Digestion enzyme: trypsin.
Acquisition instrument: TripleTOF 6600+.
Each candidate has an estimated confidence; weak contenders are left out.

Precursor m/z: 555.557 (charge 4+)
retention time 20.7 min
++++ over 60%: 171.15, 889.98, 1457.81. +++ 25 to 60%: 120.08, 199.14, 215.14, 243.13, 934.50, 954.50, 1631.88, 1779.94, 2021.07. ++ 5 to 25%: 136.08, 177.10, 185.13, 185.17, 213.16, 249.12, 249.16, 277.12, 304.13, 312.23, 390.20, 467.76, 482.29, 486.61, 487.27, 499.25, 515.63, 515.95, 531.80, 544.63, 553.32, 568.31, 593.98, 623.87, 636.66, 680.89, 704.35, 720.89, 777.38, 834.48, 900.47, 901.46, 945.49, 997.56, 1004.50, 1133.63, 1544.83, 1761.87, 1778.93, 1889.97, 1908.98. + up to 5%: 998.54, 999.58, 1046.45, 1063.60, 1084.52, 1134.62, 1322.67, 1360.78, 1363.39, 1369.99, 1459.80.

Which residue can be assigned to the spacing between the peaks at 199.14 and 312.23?
The spacing comes out at 113.09. That corresponds to leucine or isoleucine (L/I), residue mass 113.08.

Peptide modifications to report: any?
The answer is no.

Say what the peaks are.
y4 482.29 | y5 +A 553.32 | y8 +PFH 934.50 | y8(2+) 467.76 | y9(2+) +K 531.80 | y10 +A 1133.63 | y11(2+) +I 623.87 | y12 +N 1360.78 | y12(2+) 680.89 | y13 +P 1457.81 | y13(3+) 486.61 | y14 +S 1544.83 | y14(3+) 515.63 | y15 +S 1631.88 | y15(3+) 544.63 | y16 +F 1778.93 | y16(2+) 889.98 | y17(2+) +E 954.50 | y17(3+) 636.66 | y18 +I 2021.07 | b2 +VV 199.14 | b3 +I 312.23 | y13-NH3(2+) 720.89 | y17-H2O 1889.97 | y17-H2O(2+) 945.49 | a2 171.15 | internal IA 185.13 | internal VI-CO 185.17 | internal VI 213.16 | internal IE-CO 215.14 | internal IE 243.13 | internal EF-CO 249.12 | internal EF 277.12 | internal IEF 390.20 | imm F 120.08 | y16+i 1779.94

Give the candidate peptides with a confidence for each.
VVIEFSSPNIAKPFHAGHLR
Reliability: 99%
Runners-up: none

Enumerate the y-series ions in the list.
y4, y5, y8, y9, y10, y11, y12, y13, y14, y15, y16, y17 and y18.

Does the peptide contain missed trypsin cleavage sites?
No site was missed.

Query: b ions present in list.
b2 and b3.